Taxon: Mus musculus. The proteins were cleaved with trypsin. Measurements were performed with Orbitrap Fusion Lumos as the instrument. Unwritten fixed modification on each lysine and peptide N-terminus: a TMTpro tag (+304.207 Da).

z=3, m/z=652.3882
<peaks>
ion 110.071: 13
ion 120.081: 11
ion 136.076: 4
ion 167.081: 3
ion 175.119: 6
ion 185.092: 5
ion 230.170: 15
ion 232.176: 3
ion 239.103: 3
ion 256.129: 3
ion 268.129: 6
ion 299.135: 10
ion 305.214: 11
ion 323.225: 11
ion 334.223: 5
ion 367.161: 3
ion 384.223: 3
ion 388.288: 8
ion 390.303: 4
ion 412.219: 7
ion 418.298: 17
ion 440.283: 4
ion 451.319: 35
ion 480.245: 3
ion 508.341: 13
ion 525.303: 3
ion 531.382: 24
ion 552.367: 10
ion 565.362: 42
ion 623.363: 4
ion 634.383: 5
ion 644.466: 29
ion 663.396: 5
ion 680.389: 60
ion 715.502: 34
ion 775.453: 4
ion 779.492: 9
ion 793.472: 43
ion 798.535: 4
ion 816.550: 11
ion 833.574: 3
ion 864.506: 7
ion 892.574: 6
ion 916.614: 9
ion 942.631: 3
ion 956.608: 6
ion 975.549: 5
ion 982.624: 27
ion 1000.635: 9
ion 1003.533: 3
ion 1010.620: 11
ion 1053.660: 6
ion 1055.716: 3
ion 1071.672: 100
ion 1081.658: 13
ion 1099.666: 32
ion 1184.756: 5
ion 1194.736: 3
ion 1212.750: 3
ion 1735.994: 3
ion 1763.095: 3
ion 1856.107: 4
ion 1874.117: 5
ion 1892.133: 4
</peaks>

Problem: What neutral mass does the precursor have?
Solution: First m/z − 1.00728, then × 3: 1954.143 Da.

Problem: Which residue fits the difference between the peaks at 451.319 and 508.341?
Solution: For a gap of 57.022, the match is glycine (G), with residue mass 57.021.

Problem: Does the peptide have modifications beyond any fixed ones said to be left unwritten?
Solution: Yes, this peptide carries oxidation on M6.

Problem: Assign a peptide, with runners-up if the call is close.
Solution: LLLATM[Oxidation]EALNGGK
Chance of being right: 0.99

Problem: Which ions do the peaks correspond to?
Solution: 305.214 tag ion; 390.303 a1; 418.298 b1; 451.319 y1; 508.341 y2; 531.382 b2; 565.362 y3; 644.466 b3; 715.502 b4; 798.535 b5-H2O; 816.550 b5; 975.549 y7-NH3; 1099.666 b8-CH4SO; 1212.750 b9-CH4SO

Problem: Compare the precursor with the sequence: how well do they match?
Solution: Taking 652.3879 as the calculated m/z, the error equals +0.5 ppm.